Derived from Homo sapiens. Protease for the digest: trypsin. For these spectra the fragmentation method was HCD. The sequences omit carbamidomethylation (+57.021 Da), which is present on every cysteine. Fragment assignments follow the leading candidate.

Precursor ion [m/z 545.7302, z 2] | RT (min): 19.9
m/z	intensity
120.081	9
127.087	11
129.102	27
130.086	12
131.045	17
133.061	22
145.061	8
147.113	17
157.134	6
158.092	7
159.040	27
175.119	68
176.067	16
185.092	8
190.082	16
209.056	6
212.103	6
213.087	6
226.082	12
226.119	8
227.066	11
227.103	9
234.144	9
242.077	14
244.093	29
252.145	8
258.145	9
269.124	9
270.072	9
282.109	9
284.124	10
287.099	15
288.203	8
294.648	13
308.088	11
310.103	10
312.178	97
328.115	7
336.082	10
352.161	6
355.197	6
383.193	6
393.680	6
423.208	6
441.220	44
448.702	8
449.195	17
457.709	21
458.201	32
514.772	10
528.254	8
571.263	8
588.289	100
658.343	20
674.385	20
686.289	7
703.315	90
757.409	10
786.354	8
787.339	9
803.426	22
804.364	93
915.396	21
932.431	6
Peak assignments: {"175.119": "y1 +R", "312.178": "y2 +H", "441.220": "y3 +E", "588.289": "y4 +F", "294.648": "y4++", "703.315": "y5 +D", "352.161": "y5++", "804.364": "y6 +T", "932.431": "y7 +Q", "159.040": "b1 +(+43.01)-D", "287.099": "b2 +Q", "158.092": "y1-NH3", "423.208": "y3-H2O", "571.263": "y4-NH3", "686.289": "y5-NH3", "786.354": "y6-H2O", "787.339": "y6-NH3", "393.680": "y6-H2O++", "915.396": "y7-NH3", "457.709": "y7-H2O++", "458.201": "y7-NH3++", "270.072": "b2-NH3", "131.045": "a1", "120.081": "imm F"}
Candidate sequences:
1) (+43.01)-DQTDFEHR (confidence 99%)
Bond coverage: 7 of 7; Protein: ATP-dependent 6-phosphofructokinase, muscle type (PFKM, P08237); Residues: 728-735; Stretches of unproven order: none